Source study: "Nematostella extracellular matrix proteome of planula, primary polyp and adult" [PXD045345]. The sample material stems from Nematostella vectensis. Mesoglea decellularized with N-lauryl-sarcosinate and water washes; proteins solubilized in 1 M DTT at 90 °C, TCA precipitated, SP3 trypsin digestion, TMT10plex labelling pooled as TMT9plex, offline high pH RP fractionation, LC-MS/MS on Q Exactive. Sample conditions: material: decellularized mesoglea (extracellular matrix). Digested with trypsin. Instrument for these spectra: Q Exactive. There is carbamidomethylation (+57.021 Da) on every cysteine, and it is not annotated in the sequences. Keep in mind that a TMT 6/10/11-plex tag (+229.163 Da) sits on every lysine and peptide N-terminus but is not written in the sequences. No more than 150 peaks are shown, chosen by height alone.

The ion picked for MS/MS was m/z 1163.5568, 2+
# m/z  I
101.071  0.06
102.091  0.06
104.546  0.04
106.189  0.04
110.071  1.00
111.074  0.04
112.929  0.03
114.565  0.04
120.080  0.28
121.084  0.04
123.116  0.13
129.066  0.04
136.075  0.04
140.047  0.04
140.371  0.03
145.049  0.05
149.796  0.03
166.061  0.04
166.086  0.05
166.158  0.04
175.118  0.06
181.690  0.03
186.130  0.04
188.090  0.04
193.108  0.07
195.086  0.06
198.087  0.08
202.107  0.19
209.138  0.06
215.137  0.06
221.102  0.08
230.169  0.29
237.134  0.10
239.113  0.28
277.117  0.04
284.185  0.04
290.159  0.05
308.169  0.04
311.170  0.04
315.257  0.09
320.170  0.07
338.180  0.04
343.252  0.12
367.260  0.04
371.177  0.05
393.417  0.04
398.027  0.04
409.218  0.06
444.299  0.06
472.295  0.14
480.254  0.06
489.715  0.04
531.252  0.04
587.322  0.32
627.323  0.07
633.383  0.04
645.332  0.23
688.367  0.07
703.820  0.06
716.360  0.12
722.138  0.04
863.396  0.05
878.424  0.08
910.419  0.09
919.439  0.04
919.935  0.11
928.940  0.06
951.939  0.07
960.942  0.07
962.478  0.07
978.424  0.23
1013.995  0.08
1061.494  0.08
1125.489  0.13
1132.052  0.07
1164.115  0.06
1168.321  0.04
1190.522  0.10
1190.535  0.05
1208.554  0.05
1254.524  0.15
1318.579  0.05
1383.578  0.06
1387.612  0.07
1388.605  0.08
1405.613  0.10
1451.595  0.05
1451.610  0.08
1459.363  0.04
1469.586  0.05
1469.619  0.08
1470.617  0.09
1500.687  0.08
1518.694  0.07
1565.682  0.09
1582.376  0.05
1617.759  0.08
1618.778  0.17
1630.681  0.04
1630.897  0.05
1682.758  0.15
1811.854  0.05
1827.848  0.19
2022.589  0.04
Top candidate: LEDEM[Oxidation]DFEQSIVHTIGAF
Assignment confidence: almost certain, 99%
Theoretical neutral mass: 2325.1038 Da
Precursor mass error: -2.0 ppm
Share of listed intensity explained: 47%
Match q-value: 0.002
Fragment matches: immonium H 110.071 | b3 587.322 | intact tag 230.169 | immonium F 120.080 | b6 978.424 | y6 645.332 | b8 1254.524 | b2 472.295 | b7 1125.489 | b4 716.360 | b1 343.252 | a1 315.257 | b10 iso1 1470.617 | b11-NH3 1565.682 | b10-H2O 1451.610 | b7-CH4SO 1061.494 | b10 1469.619 | internal VHT-H2O 320.170 | y6-H2O 627.323 | b14-NH3(2+) 951.939 | a4 688.367 | a2 444.299 | immonium Q 101.071 | internal HTIG 409.218 | b8-CH4SO 1190.535 | b5 863.396 | y1 166.086 | internal VHT 338.180 | immonium H iso1 111.074 | immonium F iso1 121.084